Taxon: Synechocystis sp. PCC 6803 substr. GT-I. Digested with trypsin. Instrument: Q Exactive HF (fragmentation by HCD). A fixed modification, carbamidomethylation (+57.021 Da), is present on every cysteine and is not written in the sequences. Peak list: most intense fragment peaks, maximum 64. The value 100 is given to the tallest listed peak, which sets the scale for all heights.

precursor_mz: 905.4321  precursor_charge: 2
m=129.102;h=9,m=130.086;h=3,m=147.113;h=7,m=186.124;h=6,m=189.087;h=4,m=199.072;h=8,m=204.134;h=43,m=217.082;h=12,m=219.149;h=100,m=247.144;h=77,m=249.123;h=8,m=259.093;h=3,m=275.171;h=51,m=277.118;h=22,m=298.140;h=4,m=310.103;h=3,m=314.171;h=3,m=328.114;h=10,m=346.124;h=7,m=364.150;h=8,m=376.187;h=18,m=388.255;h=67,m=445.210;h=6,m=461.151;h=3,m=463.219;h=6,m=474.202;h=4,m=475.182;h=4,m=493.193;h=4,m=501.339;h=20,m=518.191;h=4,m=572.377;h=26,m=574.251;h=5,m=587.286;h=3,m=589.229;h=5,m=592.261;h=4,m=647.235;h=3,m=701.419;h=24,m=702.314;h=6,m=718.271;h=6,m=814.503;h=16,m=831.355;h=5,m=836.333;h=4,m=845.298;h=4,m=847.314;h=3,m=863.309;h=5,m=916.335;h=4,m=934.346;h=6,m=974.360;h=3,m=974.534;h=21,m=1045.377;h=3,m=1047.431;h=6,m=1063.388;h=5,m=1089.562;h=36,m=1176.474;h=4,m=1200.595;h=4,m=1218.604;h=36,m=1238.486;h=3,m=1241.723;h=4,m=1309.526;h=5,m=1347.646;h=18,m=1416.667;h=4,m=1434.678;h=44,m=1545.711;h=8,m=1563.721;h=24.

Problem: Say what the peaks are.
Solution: 129.102 [y1-H2O], 130.086 [y1-NH3], 147.113 [y1], 186.124 [y2-H2O], 189.087 [int(ES-CO)], 199.072 [int(ES-H2O)], 204.134 [y2], 217.082 [int(ES)], 219.149 [a2], 247.144 [b2], 249.123 [int(FE-CO)], 259.093 [int(EE)], 275.171 [y3], 277.118 [int(FE)], 314.171 [int(LEA)], 328.114 [int(ESE-H2O)], 346.124 [int(ESE)], 364.150 [int(FES)], 376.187 [b3], 388.255 [y4], 445.210 [b4-H2O], 461.151 [int(SEED)], 463.219 [b4], 474.202 [int(CLEA)], 493.193 [int(FESE)], 501.339 [y5], 518.191 [int(EDCL)], 572.377 [y6], 574.251 [b5-H2O], 592.261 [b5], 701.419 [y7], 814.503 [y8], 836.333 [b7], 974.534 [y9], 1089.562 [y10], 1200.595 [y11-H2O], 1218.604 [y11], 1238.486 [b10], 1309.526 [b11], 1347.646 [y12], 1416.667 [y13-H2O], 1434.678 [y13], 1545.711 [y14-H2O], 1563.721 [y14]

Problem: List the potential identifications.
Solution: VFESEEDCLEAILAGK
Reliability: 0.99

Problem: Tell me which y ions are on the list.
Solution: y1, y2, y3, y4, y5, y6, y7, y8, y9, y10, y11, y12, y13 and y14.